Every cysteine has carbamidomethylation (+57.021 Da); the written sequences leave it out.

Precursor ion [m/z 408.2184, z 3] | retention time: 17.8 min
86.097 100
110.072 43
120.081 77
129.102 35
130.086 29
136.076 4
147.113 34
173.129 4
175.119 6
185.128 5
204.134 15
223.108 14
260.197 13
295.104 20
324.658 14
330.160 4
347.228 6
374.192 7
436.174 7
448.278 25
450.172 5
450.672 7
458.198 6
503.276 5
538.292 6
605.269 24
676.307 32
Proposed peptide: FERGDAVTSLK
Assignment confidence: almost certain
Monoisotopic mass: 1221.6354 Da
Ion assignments: immonium L/I = 86.097 | immonium F = 120.081 | y1-H2O = 129.102 | y1 = 147.113 | b6 = 676.307 | y1-NH3 = 130.086 | y4 = 448.278 | b5 = 605.269 | y2 = 260.197 | y10^2 = 538.292 | y3 = 347.228 | internal ERGD = 458.198

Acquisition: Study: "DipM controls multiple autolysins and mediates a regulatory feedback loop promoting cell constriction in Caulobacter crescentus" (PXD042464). The sample under study is from Caulobacter vibrioides. Conditions of this sample: strain: NA1000 derivative; material: cells; extract: anti-FLAG co-immunoprecipitation after formaldehyde crosslinking. Digestion enzyme: trypsin. MS/MS on Q Exactive Plus, fragmentation by HCD.